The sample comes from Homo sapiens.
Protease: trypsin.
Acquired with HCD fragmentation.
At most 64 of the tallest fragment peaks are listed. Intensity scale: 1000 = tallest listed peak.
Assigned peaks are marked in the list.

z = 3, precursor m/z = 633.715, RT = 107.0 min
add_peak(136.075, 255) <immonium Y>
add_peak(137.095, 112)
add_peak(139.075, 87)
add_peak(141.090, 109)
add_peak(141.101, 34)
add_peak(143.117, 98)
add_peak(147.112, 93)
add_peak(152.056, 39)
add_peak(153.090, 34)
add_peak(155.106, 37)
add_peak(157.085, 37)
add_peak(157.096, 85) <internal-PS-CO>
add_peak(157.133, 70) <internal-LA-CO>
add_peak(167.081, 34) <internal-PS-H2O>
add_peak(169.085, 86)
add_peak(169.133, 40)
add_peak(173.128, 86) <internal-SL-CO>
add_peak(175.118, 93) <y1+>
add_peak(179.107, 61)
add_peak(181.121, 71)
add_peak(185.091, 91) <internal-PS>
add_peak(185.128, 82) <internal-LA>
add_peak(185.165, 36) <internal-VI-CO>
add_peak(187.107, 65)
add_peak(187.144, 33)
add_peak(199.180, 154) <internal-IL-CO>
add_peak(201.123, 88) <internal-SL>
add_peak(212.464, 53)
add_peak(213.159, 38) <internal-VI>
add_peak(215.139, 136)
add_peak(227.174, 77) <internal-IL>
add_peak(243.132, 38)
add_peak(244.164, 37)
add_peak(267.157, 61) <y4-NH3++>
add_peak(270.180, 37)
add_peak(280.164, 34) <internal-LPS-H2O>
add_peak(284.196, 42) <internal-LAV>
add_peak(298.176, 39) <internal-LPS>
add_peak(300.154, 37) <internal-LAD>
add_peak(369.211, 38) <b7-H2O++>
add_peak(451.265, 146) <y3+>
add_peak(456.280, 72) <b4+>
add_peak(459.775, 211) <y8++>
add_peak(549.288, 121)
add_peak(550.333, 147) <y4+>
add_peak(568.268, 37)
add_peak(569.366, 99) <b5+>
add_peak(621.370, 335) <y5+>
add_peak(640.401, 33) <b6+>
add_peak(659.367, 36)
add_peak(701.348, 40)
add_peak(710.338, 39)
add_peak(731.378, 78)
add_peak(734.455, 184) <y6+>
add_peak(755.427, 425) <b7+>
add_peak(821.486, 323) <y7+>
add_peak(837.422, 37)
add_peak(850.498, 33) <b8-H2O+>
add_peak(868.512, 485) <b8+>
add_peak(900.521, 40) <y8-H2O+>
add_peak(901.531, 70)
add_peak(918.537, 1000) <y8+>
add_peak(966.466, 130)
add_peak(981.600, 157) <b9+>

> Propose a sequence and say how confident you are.
KDVILADLLPSLAVYLR, probability 0.99

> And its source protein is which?
Dehydrogenase/reductase SDR family member 7B (DHRS7B, Q6IAN0), residues 285 to 301.